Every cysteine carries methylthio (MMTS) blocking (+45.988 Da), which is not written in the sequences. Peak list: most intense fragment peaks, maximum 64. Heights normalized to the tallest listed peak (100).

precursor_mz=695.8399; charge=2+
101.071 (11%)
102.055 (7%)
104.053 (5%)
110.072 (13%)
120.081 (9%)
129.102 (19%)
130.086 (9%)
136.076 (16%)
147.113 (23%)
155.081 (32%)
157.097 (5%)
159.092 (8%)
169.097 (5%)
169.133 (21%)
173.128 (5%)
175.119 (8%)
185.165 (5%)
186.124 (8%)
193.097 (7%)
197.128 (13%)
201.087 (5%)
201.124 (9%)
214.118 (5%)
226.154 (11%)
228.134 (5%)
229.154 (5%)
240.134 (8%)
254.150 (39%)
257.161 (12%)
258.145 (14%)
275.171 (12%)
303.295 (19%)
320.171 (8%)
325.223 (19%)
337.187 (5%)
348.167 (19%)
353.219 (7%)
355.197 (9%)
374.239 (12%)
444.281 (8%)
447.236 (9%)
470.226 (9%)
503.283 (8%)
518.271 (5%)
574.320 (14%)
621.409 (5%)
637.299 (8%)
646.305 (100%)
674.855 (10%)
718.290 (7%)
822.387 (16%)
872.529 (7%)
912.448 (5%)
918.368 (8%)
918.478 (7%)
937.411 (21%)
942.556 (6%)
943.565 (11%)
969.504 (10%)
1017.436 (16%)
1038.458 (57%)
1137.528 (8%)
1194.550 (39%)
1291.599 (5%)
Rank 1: VPGVTDCVAEVQK
Probability correct: 99%
Other contenders: none
Theoretical neutral mass: 1389.6632 Da
Precursor error: +1.5 ppm
Explained intensity: 71%
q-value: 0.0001
Peak annotations:
147.113,y1
275.171,y2
374.239,y3
503.283,y4
574.320,y5
822.387,y7
937.411,y8
1038.458,y9
1137.528,y10
1194.550,y11
1291.599,y12
646.305,y12 2+
197.128,b2
254.150,b3
353.219,b4
718.290,b7
1017.436,b10
129.102,y1-H2O
130.086,y1-NH3
257.161,y2-H2O
258.145,y2-NH3
637.299,y12-H2O 2+
169.133,a2
226.154,a3
325.223,a4
155.081,internal PG
157.097,internal GV
173.128,internal VT-CO
201.087,internal AE
201.124,internal VT
228.134,internal VQ
355.197,internal PGVT
470.226,internal PGVTD
101.071,imm. Q
102.055,imm. E

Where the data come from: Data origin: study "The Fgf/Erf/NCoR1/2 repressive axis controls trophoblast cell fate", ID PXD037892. organism=Mus musculus. Conditions of this sample: strain: TSGFP trophoblast stem cell line; material: trophoblast stem cells; genotype: Tbl1x-3xFlag overexpression; treatment: PD0325901; dose: 3 µM; extract: anti-FLAG co-immunoprecipitation of nuclear extract, on-bead digest; method: Q Exactive HF. Digestion protease: trypsin. Fragmentation was done with HCD.